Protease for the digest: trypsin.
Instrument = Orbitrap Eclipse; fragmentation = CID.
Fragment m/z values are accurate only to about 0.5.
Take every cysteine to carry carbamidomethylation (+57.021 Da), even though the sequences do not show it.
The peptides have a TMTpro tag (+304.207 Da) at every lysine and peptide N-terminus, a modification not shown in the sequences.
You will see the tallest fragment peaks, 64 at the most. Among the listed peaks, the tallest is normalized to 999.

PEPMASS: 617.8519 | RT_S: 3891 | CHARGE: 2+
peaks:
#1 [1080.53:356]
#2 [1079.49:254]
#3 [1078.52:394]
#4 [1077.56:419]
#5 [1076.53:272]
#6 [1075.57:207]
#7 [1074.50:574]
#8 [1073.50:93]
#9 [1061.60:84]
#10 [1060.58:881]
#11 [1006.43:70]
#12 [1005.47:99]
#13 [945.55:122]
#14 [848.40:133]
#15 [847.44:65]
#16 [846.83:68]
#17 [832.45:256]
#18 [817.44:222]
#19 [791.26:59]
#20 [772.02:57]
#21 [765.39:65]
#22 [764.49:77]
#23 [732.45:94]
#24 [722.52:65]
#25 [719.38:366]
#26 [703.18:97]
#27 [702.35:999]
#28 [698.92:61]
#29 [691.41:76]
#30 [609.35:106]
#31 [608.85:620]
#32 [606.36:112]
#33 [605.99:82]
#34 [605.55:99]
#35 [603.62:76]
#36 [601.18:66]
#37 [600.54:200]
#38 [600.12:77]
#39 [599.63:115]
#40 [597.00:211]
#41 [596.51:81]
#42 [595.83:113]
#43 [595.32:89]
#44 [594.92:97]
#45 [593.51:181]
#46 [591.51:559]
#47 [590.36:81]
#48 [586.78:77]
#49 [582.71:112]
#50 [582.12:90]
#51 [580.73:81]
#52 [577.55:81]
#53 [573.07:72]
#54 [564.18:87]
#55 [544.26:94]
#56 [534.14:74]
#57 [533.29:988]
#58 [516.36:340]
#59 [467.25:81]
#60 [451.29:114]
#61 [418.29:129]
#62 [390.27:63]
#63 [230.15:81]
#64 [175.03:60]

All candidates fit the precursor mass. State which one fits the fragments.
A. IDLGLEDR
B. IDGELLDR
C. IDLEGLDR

It's B: IDGELLDR.

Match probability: 99%
Peak labels: 175.03 -> y1, 516.36 -> y4, 702.35 -> y6, 817.44 -> y7, 418.29 -> b1, 533.29 -> b2, 590.36 -> b3, 719.38 -> b4, 832.45 -> b5, 945.55 -> b6, 1060.58 -> b7, 390.27 -> a1, 691.41 -> a4, 608.85 -> parent-H2O++, 534.14 -> b2 iso1, 703.18 -> y6 iso1, 1061.60 -> b7 iso1